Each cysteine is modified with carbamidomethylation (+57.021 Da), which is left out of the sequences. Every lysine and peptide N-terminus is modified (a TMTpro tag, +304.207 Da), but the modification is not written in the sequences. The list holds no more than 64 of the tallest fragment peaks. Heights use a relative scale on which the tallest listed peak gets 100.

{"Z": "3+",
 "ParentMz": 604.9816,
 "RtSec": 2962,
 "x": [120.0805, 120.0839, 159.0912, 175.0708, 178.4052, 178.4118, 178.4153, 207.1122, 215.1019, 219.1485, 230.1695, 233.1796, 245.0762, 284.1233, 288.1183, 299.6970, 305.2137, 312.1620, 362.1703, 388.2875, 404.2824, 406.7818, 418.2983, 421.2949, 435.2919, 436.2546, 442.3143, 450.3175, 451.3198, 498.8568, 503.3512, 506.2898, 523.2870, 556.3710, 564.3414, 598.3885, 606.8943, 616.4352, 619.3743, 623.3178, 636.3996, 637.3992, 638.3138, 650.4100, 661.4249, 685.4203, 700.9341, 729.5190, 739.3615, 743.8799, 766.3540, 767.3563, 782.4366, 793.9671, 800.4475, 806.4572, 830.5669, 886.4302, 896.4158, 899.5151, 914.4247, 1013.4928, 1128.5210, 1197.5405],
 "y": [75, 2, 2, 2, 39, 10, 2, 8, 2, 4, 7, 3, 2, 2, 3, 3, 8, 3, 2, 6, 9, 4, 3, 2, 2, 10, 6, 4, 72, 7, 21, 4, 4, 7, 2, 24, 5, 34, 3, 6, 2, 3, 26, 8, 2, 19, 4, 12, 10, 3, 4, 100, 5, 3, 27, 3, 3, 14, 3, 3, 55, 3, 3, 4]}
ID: MSDEFVDSFK - confident
Molecular formula: C69[13C]14H127N13[15N]4O25S
Calculated mass: 1811.9261 Da
Error: -1.7 ppm
Explained intensity: 65%
Backbone bonds with an ion: 9 of 9
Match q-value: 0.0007
Source protein: Bcl2-associated agonist of cell death (BAD, Q92934)
Protein positions: 117-126
Taxon: Homo sapiens
Measured neutral mass: 1811.923 Da
Peak labels: y1 451.32, y2 598.39, y2²⁺ 299.70, y3 685.42, y4 800.45, y5 899.52, b1 436.25, b2 523.29, b3 638.31, b4 767.36, b5 914.42, b6 1013.49, b7 1128.52, y4-H2O 782.44, b5-H2O 896.42, b8-H2O 1197.54, a4 739.36, a5 886.43, internal VD 215.10, internal DE 245.08, internal FVD 362.17, imm. F 120.08, whole tag 305.21

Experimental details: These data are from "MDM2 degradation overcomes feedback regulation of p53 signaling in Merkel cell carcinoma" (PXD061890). Origin (species): Homo sapiens. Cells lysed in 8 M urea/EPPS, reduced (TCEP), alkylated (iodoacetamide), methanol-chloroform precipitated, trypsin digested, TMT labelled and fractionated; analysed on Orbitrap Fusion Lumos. Protease for the digest: trypsin. Acquisition details: instrument Orbitrap Fusion Lumos, fragmentation HCD.